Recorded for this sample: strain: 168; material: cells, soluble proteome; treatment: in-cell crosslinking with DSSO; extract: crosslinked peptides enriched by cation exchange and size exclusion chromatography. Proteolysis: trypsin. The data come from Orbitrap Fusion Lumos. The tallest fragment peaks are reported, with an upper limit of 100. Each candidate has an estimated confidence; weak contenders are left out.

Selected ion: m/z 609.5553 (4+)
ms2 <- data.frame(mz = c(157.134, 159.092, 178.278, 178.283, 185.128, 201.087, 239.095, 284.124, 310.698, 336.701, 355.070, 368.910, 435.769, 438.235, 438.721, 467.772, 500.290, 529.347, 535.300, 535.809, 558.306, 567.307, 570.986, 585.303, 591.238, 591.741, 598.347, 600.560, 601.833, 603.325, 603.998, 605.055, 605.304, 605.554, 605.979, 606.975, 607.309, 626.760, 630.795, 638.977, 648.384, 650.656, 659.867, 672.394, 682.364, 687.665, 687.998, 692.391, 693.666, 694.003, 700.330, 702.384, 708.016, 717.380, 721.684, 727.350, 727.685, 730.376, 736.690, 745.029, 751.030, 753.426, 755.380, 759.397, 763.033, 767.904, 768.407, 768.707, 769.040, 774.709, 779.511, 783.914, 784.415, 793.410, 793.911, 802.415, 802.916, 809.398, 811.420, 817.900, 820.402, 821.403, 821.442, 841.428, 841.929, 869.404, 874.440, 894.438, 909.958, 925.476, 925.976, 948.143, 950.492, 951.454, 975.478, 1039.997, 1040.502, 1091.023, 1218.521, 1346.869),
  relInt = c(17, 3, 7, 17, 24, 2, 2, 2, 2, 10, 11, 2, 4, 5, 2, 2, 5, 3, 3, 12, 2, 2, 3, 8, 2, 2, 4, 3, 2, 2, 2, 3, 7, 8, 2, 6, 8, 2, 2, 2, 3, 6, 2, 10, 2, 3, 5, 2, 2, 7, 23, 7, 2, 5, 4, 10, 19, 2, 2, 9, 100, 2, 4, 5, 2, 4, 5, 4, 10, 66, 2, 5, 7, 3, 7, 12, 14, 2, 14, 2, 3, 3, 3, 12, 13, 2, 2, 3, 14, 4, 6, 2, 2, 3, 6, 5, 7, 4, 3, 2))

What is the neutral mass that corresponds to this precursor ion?
The calculation (m/z − 1.00728) × 4 returns 2434.192 Da.

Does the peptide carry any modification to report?
No, nothing to report.

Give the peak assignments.
672.394 = y5, 336.701 = y5^2, 435.769 = y7^2, 500.290 = y8^2, 535.809 = y9^2, 702.384 = y11^2, 783.914 = y12^2, 841.428 = y13^2, 909.958 = y14^2, 606.975 = y14^3, 975.478 = y15^2, 650.656 = y15^3, 1039.997 = y16^2, 693.666 = y16^3, 727.350 = y17^3, 751.030 = y18^3, 774.709 = y19^3, 185.128 = b2, 1218.521 = b10, 157.134 = a2, 605.055 = prec-H2O^4, 605.304 = prec-NH3^4, 201.087 = internal AE, 159.092 = immonium W, 605.554 = prec-NH3^4 M+1, 607.309 = y14^3 M+1, 727.685 = y17^3 M+1, 784.415 = y12^2 M+1, 841.929 = y13^2 M+1, 1040.502 = y16^2 M+1

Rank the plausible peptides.
IAATEMHDYWFAEVVPPFRR 0.99

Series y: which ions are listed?
y5, y7, y8, y9, y11, y12, y13, y14, y15, y16, y17, y18 and y19.

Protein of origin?
Intracellular maltogenic amylase (bbmA, O06988), residues 62 to 81; the same sequence is also encoded elsewhere (other genes: 1).